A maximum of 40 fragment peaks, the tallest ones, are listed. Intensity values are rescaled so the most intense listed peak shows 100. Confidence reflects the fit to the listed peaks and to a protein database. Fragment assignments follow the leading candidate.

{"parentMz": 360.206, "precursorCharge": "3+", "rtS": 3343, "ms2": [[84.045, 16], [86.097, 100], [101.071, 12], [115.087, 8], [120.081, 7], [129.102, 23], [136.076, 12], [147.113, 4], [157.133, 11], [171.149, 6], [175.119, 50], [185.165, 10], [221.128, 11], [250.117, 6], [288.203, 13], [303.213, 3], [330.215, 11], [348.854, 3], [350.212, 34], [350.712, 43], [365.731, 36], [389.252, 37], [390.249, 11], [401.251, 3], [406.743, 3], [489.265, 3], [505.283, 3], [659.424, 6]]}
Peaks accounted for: 86.097 [imm. L/I] | 136.076 [imm. Y] | 175.119 [y1] | 250.117 [a2] | 303.213 [y2] | 330.215 [y6^2] | 365.731 [y7^2] | 401.251 [y8^2] | 659.424 [y6]
Match: NYAAGSLVKR, 98%
Mods: none | Molecular formula: C47H79N15O14 | Monoisotopic mass: 1077.5931 Da | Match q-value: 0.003 | Organism: Pseudomonas putida | Neutral mass: 1077.596 Da | Residues the ladder does not order: N1-Y2, G5-V8

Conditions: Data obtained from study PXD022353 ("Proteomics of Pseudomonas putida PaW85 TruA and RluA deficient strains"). organism=Pseudomonas putida KT2440. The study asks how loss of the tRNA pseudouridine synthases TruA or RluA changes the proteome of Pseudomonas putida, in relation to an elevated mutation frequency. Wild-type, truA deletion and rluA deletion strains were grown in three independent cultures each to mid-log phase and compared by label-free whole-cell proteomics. Recorded for this sample: strain: PaW85 (KT2440 isogenic); material: whole cells; genotype: rluA deletion; medium: M9 glucose + casamino acids; time: mid-log phase. Cleavage enzyme: trypsin. Source instrument: LTQ Orbitrap XL.